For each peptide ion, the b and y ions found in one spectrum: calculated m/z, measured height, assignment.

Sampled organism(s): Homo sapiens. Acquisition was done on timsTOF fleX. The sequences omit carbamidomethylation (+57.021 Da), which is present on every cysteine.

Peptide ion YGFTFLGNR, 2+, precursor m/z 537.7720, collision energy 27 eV
707.383, 100 = y6;
911.473, 45 = y8;
854.452, 43 = y7;
459.267, 35 = y4;
221.092, 31 = b2;
616.277, 27 = b5;
346.183, 26 = y3;
606.336, 21 = y5;
368.160, 21 = b3;
786.382, 20 = b7;
469.208, 9 = b4

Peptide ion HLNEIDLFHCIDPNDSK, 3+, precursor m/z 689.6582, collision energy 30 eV
696.840, 100 = b11^2+;
754.354, 100 = b12^2+;
787.369, 90 = y13^2+;
908.912, 83 = y15^2+;
365.193, 80 = b3;
560.267, 75 = y5;
616.772, 73 = y10^2+;
730.827, 66 = y12^2+;
640.298, 65 = b10^2+;
463.215, 63 = y4;
234.145, 61 = y2;
965.454, 57 = y16^2+;
494.236, 56 = b4;
560.283, 54 = b9^2+;
673.314, 52 = y11^2+;
349.172, 50 = y3;
917.415, 42 = b15^2+;
543.238, 42 = y9^2+;
675.294, 41 = y6;
607.320, 41 = b5;
722.347, 39 = b6;
1085.468, 33 = y9;
948.409, 32 = y8;
960.931, 31 = b16^2+;
788.378, 30 = y7;
982.499, 30 = b8;
835.431, 25 = b7

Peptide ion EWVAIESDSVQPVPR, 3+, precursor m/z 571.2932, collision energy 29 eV
468.293, 100 = y4;
596.352, 56 = y5;
272.172, 54 = y2;
599.319, 46 = b5;
728.361, 42 = b6;
695.420, 41 = y6;
984.511, 41 = y9;
897.479, 39 = y8;
782.452, 38 = y7;
486.235, 35 = b4;
1017.452, 35 = b9;
371.240, 27 = y3;
1113.553, 24 = y10;
930.420, 13 = b8;
415.198, 13 = b3

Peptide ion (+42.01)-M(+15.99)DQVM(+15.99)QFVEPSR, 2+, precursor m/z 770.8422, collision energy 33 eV
734.383, 100 = y6;
488.246, 86 = y4;
679.243, 70 = b5;
807.301, 68 = b6;
433.139, 66 = b3;
1009.477, 59 = y8;
532.207, 59 = b4;
359.204, 57 = y3;
1053.438, 56 = b8;
587.315, 46 = y5;
954.370, 46 = b7;
1108.546, 45 = y9;
862.442, 43 = y7;
1182.481, 38 = b9

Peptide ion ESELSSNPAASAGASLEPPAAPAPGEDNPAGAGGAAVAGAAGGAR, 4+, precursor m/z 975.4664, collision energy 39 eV
641.337, 100 = y17^2+;
502.273, 90 = y6;
557.292, 85 = y15^2+;
981.475, 83 = y24^2+;
1149.565, 73 = y28^2+;
431.236, 69 = y5;
559.295, 65 = y7;
1144.512, 64 = b12;
897.430, 62 = y22^2+;
800.437, 61 = y10;
1073.475, 60 = b11;
986.443, 58 = b10;
747.316, 54 = b7;
1101.038, 53 = y27^2+;
1113.576, 52 = y15;
630.332, 50 = y8;
1056.554, 45 = y14;
1413.692, 38 = y34^2+;
871.474, 36 = y11;
915.405, 36 = b9;
546.241, 32 = b5;
985.517, 29 = y13;
729.400, 28 = y9;
1184.613, 20 = y16;
1601.729, 19 = b17;
698.358, 10 = y18^2+;
928.496, 8 = y12

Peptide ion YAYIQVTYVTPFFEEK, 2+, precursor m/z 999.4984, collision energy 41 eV
1101.562, 100 = b9;
738.382, 82 = b6;
796.388, 77 = y6;
511.255, 71 = b4;
552.266, 59 = y4;
1487.742, 58 = y12;
398.171, 56 = b3;
897.435, 53 = y7;
1002.493, 51 = b8;
1359.683, 50 = y11;
639.314, 49 = b5;
996.504, 46 = y8;
1260.615, 35 = y10;
1159.567, 29 = y9;
839.430, 26 = b7

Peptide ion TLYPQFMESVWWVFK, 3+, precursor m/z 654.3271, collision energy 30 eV
294.181, 100 = y2;
1097.497, 100 = b9;
579.329, 94 = y4;
1211.592, 94 = y9;
765.408, 82 = y5;
1080.551, 80 = y8;
792.389, 63 = y12^2+;
603.314, 51 = b5;
750.382, 46 = b6

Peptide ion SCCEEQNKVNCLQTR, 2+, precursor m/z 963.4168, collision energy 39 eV
791.383, 100 = y6;
890.451, 81 = y7;
408.101, 67 = b3;
677.340, 58 = y5;
1132.589, 53 = y9;
1135.451, 44 = b9;
666.186, 42 = b5;
1018.546, 41 = y8;
248.070, 38 = b2;
517.309, 35 = y4;
404.225, 33 = y3;
1389.690, 28 = y11;
537.143, 27 = b4;
276.167, 24 = y2;
1260.648, 24 = y10;
1036.382, 23 = b8;
1650.667, 22 = b13;
1518.733, 20 = y12;
794.244, 15 = b6;
1249.494, 13 = b10;
1409.524, 13 = b11;
908.287, 8 = b7;
1678.764, 4 = y13

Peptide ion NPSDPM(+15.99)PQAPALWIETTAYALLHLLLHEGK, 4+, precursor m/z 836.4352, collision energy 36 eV
658.250, 100 = b6;
739.430, 85 = y13^2+;
904.999, 81 = y16^2+;
954.399, 72 = b9;
840.478, 54 = y15^2+;
1195.168, 53 = y21^2+;
961.541, 47 = y17^2+;
530.319, 35 = y9^2+;
703.911, 30 = y12^2+;
809.488, 30 = y7;
1235.573, 30 = b12;
583.320, 28 = y5;
333.177, 24 = y3;
1477.853, 23 = y13;
1122.488, 22 = b11;
1054.581, 21 = y18^2+;
1111.123, 21 = y19^2+;
1230.686, 21 = y22^2+;
1146.641, 20 = y20^2+;
414.162, 20 = b4;
789.954, 20 = y14^2+;
946.547, 18 = y8;
1172.715, 12 = y10;
883.361, 5 = b8

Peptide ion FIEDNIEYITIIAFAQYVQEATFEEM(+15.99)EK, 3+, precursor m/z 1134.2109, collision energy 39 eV
552.233, 100 = y4;
929.392, 57 = y7;
276.155, 48 = y2;
1025.477, 47 = y17^2+;
390.202, 46 = b3;
678.803, 46 = y11^2+;
1519.662, 46 = y12;
1132.543, 45 = y19^2+;
681.276, 45 = y5;
619.272, 44 = b5;
1257.530, 43 = y10;
1000.429, 42 = y8;
1570.736, 41 = y26^2+;
968.935, 41 = y16^2+;
824.364, 39 = y13^2+;
1464.762, 39 = b12;
423.191, 38 = y3;
933.417, 38 = y15^2+;
861.399, 34 = b7;
1137.546, 34 = b9;
1129.472, 32 = y9;
760.335, 31 = y12^2+;
828.344, 31 = y6;
732.356, 30 = b6;
1356.599, 28 = y11;
1535.799, 19 = b13;
1238.594, 17 = b10;
1351.678, 15 = b11;
1024.462, 6 = b8

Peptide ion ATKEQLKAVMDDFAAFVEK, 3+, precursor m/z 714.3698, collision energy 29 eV
664.366, 100 = y6;
435.756, 84 = b8^2+;
593.329, 82 = y5;
969.573, 80 = b9;
1271.598, 73 = y11;
671.372, 71 = b6;
485.290, 68 = b9^2+;
883.943, 66 = b16^2+;
400.237, 61 = b7^2+;
735.869, 61 = y13^2+;
810.409, 58 = b15^2+;
665.837, 51 = b12^2+;
870.504, 48 = b8;
926.462, 43 = y8;
774.890, 39 = b14^2+;
811.435, 39 = y7;
920.961, 35 = y16^2+;
1342.635, 33 = y12;
799.467, 31 = b7;
558.288, 29 = b5;
1172.529, 29 = y10;
997.998, 18 = b18^2+;
1041.489, 17 = y9

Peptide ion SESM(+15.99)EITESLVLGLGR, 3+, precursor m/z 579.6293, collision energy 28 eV
402.246, 100 = y4;
614.398, 100 = y6;
579.348, 93 = y11^2+;
515.330, 77 = y5;
580.192, 71 = b5;
451.149, 66 = b4;
814.515, 49 = y8;
693.276, 48 = b6;
1010.398, 42 = b9;
1044.605, 37 = y10;
1123.482, 29 = b10;
1222.551, 25 = b11;
923.366, 20 = b8;
727.482, 18 = y7;
794.324, 7 = b7

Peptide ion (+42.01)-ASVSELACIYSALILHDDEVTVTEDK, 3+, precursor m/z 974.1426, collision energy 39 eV
1111.038, 100 = y19^2+;
629.314, 71 = b6;
1203.099, 69 = y21^2+;
1146.557, 66 = y20^2+;
700.831, 57 = y12^2+;
1311.136, 52 = y23^2+;
387.187, 52 = b4;
1031.023, 49 = y18^2+;
300.155, 48 = b3;
849.433, 43 = y15^2+;
974.481, 43 = y17^2+;
1267.620, 43 = y22^2+;
516.230, 41 = b5;
692.346, 41 = y6;
1360.670, 41 = y24^2+;
892.949, 39 = y16^2+;
700.351, 36 = b7;
860.382, 31 = b8;
1136.529, 31 = b10;
813.915, 29 = y14^2+;
1294.598, 28 = b12;
920.457, 27 = y8;
1150.511, 27 = y10;
518.246, 26 = y9^2+;
1035.484, 24 = y9;
1407.682, 17 = b13;
973.466, 8 = b9;
791.415, 7 = y7;
492.230, 5 = y4

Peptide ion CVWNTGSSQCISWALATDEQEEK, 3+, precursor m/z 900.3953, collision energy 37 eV
878.374, 100 = y7;
1019.955, 49 = y18^2+;
777.326, 46 = y6;
1127.500, 41 = y20^2+;
660.309, 40 = y11^2+;
949.411, 40 = y8;
560.229, 39 = b4;
805.330, 34 = b7;
1062.495, 33 = y9;
446.186, 30 = b3;
405.198, 30 = y3;
661.276, 29 = b5;
531.751, 28 = y9^2+;
718.298, 27 = b6;
533.257, 25 = y4;
1020.420, 25 = b9;
1180.451, 23 = b10;
1133.532, 20 = y10;
662.299, 15 = y5;
1319.611, 13 = y11;
1293.535, 12 = b11;
1380.567, 7 = b12;
1406.643, 6 = y12